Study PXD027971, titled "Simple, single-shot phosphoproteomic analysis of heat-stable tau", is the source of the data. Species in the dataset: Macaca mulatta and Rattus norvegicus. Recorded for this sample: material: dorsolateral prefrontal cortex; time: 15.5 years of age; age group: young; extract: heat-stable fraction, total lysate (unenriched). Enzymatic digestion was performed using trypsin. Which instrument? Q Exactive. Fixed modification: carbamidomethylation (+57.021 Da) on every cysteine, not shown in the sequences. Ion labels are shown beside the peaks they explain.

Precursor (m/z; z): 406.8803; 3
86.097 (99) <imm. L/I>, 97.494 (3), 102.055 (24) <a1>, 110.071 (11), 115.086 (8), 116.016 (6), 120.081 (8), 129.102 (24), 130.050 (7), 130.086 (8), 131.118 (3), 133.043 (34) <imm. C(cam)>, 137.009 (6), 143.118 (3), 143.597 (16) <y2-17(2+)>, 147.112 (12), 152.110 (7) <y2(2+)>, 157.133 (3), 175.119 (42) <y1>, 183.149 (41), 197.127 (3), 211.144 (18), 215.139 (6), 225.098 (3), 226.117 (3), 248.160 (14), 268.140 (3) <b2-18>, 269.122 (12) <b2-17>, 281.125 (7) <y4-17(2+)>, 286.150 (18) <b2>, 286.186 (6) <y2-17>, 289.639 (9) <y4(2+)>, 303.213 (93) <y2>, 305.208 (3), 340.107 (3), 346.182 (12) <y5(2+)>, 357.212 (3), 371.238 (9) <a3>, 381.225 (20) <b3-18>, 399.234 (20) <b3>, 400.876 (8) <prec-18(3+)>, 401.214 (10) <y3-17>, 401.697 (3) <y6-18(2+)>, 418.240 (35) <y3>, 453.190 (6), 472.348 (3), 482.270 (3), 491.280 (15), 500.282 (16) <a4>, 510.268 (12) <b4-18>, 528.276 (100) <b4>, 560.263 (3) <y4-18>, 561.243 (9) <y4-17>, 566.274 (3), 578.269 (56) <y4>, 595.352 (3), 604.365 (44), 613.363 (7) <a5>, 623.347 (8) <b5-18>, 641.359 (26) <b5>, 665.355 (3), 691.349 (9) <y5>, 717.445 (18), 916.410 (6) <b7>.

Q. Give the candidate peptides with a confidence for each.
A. ERLELCDKR (near certain)

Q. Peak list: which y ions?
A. y1, y2, y3, y4 and y5.

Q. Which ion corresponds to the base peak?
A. The peak at m/z 528.276 is the ion b4, which here means the first 4 residues (ERLE), charge 1+.

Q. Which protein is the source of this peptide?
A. Fatty-acid amide hydrolase 1 (LOC708660, A0A5F8A2C4, Macaca mulatta), residues 42 to 50; it is shared, with other genes numbering 2.

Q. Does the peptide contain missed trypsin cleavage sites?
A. 2 altogether: after R2 and K8.